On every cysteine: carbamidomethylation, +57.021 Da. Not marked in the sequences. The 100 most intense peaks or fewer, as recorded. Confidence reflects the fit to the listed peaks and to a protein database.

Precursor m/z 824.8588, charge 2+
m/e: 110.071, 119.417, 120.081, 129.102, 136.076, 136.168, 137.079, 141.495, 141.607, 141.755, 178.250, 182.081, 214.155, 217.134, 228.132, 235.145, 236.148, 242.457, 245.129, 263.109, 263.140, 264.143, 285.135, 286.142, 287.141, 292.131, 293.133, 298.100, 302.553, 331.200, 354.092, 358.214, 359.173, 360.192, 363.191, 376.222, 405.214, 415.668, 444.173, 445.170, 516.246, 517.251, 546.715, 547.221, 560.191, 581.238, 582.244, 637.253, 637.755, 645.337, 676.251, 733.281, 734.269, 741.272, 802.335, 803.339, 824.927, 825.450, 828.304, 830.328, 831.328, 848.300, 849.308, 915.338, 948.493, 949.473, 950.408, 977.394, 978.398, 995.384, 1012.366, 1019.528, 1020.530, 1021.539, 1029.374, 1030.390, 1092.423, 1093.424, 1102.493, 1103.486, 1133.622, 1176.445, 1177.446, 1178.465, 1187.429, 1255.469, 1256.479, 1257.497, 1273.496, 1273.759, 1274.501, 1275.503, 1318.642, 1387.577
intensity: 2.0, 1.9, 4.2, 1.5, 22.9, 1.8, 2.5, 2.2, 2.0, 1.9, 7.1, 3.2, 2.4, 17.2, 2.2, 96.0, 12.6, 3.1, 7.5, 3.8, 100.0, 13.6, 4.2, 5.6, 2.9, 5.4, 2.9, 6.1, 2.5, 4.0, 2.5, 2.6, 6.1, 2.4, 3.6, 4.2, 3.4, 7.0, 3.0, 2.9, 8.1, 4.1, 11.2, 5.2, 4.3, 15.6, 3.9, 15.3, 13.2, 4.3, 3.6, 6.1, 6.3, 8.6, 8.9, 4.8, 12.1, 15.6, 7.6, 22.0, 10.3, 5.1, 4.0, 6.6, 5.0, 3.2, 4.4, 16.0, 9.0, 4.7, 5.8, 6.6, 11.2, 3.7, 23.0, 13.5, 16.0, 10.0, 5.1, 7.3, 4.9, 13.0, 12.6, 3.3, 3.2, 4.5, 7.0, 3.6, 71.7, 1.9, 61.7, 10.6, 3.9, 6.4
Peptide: VYIPFNSSCHFDY
Est. probability: 0.99
Mods: only the fixed ones
Share of listed intensity explained: 61%
Protein's organism: Caenorhabditis elegans
Neutral mass: 1647.703 Da
Residues whose order the peaks leave open: V1-Y2, F11-D12
Fragment assignments: 110.07 immonium H | 120.08 immonium F | 136.08 immonium Y | 137.08 immonium Y 13C | 182.08 y1 | 235.15 a2 | 236.15 a2 13C | 245.13 b2-H2O | 263.14 b2 | 264.14 b2 13C | 285.14 int(HF) | 298.10 int(CH) | 358.21 b3-H2O | 359.17 int(PFN) | 376.22 b3 | 444.17 y3 | 560.19 int(CHFD) | 581.24 y4 | 582.24 y4 13C | 637.25 y10^2+ | 637.76 y10^2+ 13C | 741.27 y5 | 828.30 y6 | 915.34 y7 | 1012.37 y8-NH3 | 1029.37 y8 | 1176.45 y9 | 1177.45 y9 13C | 1255.47 y10-H2O | 1256.48 y10-NH3 | 1273.50 y10 | 1274.50 y10 13C | 1275.50 y10 13C2

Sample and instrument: Taxon: Caenorhabditis elegans. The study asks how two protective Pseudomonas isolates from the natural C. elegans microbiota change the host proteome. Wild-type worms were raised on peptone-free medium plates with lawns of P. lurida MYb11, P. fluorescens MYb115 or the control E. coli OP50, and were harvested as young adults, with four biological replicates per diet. Protease used: trypsin. The fragmentation method was HCD, and the measurements were made on Orbitrap Fusion Lumos.